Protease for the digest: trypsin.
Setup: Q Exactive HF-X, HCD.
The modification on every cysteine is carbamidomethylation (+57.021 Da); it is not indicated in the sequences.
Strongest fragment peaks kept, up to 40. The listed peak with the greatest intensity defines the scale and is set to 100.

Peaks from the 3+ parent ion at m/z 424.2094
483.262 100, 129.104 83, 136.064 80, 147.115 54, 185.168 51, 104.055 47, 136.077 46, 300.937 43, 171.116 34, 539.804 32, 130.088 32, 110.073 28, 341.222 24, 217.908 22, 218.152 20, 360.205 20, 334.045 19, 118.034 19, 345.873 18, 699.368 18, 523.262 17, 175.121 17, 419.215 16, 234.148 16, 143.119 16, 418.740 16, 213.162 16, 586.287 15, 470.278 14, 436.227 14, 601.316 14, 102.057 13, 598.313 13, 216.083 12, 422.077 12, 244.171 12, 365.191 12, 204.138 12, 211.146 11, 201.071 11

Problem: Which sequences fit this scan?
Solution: KVNQMM[Oxidation]SAMSK
Confidence in the match: 85%
Also possible: KVNQM[Oxidation]MSAMSK, 10%
The site of the modification is ambiguous.

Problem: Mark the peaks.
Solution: y1-H2O+ 129.104 | y1+ 147.115 | immonium M 104.055 | y1-NH3+ 130.088 | y5+ 523.262 | y2+ 234.148 | b4+ 470.278 | y4+ 436.227 | b5+ 601.316 | y3+ 365.191 | b2-NH3+ 211.146

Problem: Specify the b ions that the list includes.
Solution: b4 and b5.